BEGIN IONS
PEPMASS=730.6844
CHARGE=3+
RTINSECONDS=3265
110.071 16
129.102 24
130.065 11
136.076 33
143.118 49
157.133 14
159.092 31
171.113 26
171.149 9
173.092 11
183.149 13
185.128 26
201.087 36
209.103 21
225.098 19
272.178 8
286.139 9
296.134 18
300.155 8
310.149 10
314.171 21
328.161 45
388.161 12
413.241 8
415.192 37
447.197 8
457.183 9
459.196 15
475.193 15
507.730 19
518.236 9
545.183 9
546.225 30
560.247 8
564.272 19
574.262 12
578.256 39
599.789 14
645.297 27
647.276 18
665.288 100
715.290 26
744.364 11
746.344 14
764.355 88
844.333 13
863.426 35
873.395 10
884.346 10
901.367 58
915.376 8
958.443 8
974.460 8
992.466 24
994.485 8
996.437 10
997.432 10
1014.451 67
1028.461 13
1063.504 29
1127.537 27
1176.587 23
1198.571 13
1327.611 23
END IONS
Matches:
1. AVDGDEQWILAEVVSYSHAT - 99%
Modified residues: none
Molecular formula: C97H144N24O34
Share of listed intensity explained: 79%
Backbone bonds with an ion: 13 of 19
Species: Homo sapiens
Observed mass: 2189.031 Da
Interpreted peaks: 328.161 y3 +HAT, 415.192 y4 +S, 578.256 y5 +Y, 665.288 y6 +S, 764.355 y7 +V, 863.426 y8 +V, 992.466 y9 +E, 1063.504 y10 +A, 1176.587 y11 +L, 171.113 b2 +AV, 286.139 b3 +D, 715.290 b7, 901.367 b8 +W, 1014.451 b9 +I, 1127.537 b10 +L, 1198.571 b11 +A, 1327.611 b12 +E, 173.092 y2-18, 310.149 y3-18, 560.247 y5-18, 647.276 y6-18, 746.344 y7-18, 974.460 y9-18, 884.346 b8-17, 996.437 b9-18, 997.432 b9-17, 143.118 a2, 157.133 int(LA-28), 185.128 int(LA), 201.087 int(AE), 209.103 int(HA), 225.098 int(SH), 296.134 int(SHA), 300.155 int(AEV), 314.171 int(LAE), 388.161 int(YSH), 413.241 int(LAEV), 459.196 int(YSHA), 475.193 int(SYSH), 110.071 immonium H, 136.076 immonium Y, 159.092 immonium W

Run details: The sample was obtained from Homo sapiens. Tandem mass spectra were obtained by HCD.